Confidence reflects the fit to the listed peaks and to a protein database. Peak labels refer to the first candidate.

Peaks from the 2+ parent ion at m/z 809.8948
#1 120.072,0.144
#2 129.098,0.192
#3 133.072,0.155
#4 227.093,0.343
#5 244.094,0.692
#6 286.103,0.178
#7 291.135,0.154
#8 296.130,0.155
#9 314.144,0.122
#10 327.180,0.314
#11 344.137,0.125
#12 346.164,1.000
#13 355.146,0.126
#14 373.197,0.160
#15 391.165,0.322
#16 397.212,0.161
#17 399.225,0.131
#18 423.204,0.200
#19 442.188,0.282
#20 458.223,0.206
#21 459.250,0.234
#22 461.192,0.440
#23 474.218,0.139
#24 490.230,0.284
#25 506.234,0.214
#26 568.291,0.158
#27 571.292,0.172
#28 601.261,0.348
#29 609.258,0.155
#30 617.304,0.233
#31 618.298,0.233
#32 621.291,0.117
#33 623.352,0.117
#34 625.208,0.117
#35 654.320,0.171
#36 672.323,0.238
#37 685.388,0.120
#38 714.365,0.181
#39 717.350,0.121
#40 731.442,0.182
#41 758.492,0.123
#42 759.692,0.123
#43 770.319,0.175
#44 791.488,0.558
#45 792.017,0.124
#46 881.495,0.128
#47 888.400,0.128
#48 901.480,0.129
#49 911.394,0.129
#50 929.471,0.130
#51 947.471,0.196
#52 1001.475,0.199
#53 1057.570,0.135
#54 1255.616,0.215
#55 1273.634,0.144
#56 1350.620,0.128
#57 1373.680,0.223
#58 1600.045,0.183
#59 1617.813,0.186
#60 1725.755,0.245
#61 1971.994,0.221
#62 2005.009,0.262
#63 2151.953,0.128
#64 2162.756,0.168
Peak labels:
244.094: b2
346.164: y3
391.165: b3
458.223: int. QITD
474.218: y4
490.230: b4
601.261: b5-NH3
618.298: b5
654.320: y6-H2O
672.323: y6
714.365: b6-NH3
770.319: y7-NH3
888.400: y8
929.471: b8-H2O
947.471: b8
1001.475: y9
1255.616: b11-H2O
1273.634: b11
Peptide candidates:
  DQFVQITDPTQPET - 0.99
Formula: C70H107N17O27 | Error: +14.1 ppm | Precursor neutral mass: 1617.775 Da

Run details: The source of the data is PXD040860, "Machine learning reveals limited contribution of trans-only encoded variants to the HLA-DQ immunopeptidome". The sample was taken from Homo sapiens. Sample details: run type: fraction series; strain: IHW09063; material: HLA-homozygous B lymphoblastoid cells; medium: RPMI with 15% fetal bovine serum and sodium pyruvate; extract: HLA-DQ-bound peptides (SPVL3 antibody affinity eluate); fraction: RP-HPLC fraction 20. Note that the peptides were measured with no protease digestion. Instrument | TripleTOF 5600.